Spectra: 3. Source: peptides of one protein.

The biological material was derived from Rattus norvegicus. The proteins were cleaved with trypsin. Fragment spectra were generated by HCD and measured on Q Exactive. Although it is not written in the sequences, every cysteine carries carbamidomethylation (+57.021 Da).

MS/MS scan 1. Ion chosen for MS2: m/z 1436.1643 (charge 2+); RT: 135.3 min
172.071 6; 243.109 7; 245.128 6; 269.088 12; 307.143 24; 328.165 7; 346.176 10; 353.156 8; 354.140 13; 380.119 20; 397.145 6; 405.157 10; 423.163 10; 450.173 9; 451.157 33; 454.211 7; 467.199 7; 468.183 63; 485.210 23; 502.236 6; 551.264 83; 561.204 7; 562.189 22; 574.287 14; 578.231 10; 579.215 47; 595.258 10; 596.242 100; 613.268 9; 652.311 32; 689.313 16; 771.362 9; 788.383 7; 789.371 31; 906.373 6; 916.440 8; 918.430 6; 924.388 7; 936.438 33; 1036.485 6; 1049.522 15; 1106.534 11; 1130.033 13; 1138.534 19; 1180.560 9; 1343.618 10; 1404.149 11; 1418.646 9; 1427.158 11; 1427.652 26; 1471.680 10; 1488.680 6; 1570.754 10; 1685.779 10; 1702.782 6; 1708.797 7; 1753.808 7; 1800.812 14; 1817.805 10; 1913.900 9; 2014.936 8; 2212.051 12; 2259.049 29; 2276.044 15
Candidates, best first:
- QAGNNQPFTLDDVQYMIFHTPFCK: 0.99
Annotated peaks:
internal-GN: 172.07
internal-NQ: 243.11
internal-PF: 245.13
y2: 307.14
internal-PFT-H2O: 328.17
internal-PFT: 346.18
b4-H2O: 353.16
b4-NH3: 354.14
internal-PFC: 405.16
y3: 454.21
b5-H2O: 467.20
b5-NH3: 468.18
b5: 485.21
y4: 551.26
internal-PFTLD: 574.29
b6-H2O: 595.26
b6-NH3: 596.24
b6: 613.27
y5: 652.31
internal-PFTLDD: 689.31
y6-H2O: 771.36
y6: 789.37
y7-H2O: 918.43
y7: 936.44
y8: 1049.52
y18²⁺: 1130.03
y9: 1180.56
y10: 1343.62
prec-H2O²⁺: 1427.16
prec-NH3²⁺: 1427.65
y11: 1471.68
y12: 1570.75
y13: 1685.78
y14: 1800.81
y15: 1913.90
y16: 2014.94
y18: 2259.05

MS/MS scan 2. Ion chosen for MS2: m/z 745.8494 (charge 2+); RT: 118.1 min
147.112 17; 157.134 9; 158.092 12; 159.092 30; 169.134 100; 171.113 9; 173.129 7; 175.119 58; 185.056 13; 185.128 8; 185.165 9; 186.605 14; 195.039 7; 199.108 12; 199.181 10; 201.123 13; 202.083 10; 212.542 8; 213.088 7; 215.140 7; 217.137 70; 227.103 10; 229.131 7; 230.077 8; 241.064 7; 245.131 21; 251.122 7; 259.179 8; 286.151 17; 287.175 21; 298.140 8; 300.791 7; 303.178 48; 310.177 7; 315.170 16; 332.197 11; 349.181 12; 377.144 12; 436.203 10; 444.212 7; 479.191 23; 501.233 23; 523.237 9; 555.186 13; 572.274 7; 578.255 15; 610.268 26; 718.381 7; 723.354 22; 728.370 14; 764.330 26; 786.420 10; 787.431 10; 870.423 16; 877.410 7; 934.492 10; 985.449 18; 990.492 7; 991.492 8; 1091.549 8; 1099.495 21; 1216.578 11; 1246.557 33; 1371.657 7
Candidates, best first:
- LMFNDFLSSSSDK: 0.99
Annotated peaks:
y1: 147.11
a2: 217.14
b2: 245.13
internal-FND: 377.14
y4: 436.20
y5: 523.24
y6: 610.27
y7: 723.35
y8: 870.42
y9: 985.45
y10: 1099.50
y11: 1246.56

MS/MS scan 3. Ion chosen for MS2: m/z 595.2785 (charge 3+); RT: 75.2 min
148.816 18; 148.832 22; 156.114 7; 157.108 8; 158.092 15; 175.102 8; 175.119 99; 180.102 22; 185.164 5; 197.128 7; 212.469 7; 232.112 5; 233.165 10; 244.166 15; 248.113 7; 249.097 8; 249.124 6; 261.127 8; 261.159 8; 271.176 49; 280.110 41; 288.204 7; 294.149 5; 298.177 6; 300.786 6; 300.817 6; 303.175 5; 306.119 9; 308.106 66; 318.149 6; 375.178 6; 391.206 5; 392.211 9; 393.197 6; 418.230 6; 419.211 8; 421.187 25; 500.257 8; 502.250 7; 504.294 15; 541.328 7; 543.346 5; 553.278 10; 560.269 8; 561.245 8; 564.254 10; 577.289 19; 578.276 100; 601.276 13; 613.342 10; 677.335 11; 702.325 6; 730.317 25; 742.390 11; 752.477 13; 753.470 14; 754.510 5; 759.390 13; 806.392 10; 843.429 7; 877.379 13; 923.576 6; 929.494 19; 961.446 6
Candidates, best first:
- RMSPEEFTEIM(+15.99)NQR: 0.90
Annotated peaks:
y1-H2O: 157.11
y1-NH3: 158.09
y1: 175.12
y2: 303.18
b3: 375.18
y4-CH4SO: 500.26
y4: 564.25
b5: 601.28
y5-CH4SO: 613.34
y5: 677.34
a6: 702.33
b6: 730.32
y6: 806.39
y7-CH4SO: 843.43
b7: 877.38

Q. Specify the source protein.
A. Hydroxymethylglutaryl-CoA synthase, mitochondrial (Hmgcs2, P22791).

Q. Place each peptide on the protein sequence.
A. QAGNNQPFTLDDVQYMIFHTPFCK (283-306), LMFNDFLSSSSDK (315-327), RMSPEEFTEIMNQR (454-467).

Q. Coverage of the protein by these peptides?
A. They account for 51 of the protein's 508 residues (10%).